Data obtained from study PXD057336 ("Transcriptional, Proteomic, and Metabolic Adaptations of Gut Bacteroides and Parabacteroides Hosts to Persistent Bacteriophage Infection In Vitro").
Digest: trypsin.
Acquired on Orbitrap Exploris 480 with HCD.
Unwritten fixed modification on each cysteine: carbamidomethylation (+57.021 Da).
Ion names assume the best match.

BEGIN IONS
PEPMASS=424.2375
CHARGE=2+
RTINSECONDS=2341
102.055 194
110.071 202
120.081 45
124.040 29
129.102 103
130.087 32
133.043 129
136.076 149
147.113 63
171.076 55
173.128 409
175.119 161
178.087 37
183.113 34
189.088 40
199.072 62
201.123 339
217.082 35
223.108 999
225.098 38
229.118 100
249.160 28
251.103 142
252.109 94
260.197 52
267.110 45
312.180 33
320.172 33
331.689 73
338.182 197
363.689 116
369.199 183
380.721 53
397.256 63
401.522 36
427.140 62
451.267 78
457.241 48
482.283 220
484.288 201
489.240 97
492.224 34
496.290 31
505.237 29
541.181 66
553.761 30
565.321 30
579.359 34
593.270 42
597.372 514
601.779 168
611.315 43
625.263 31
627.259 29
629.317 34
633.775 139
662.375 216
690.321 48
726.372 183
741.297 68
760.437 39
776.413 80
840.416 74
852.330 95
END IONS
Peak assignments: 110.07 is imm(H), 129.10 is y1-H2O, 130.09 is y1-NH3, 136.08 is imm(Y), 147.11 is y1, 223.11 is a2, 251.10 is b2, 260.20 is y2, 320.17 is int. LSH-H2O, 338.18 is int. LSH, 380.72 is y6²⁺, 397.26 is y3, 451.27 is int. LSHI, 484.29 is y4, 579.36 is y5-H2O, 597.37 is y5, 760.44 is y6
Call: SYLSHIK, probability 99%
Precursor mass error: +0.6 ppm
Intensity explained: 41%
Bond coverage: 6 of 6
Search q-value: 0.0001
Likely interfering peptide: VESLCEHNPM[Oxidation]LGHR, charge 4, m/z 424.45; its peaks: 175.12 is y1, 229.12 is b2, 312.18 is y2, 369.20 is y3, 482.28 is y4, 629.32 is y5, 726.37 is y6, 840.42 is y7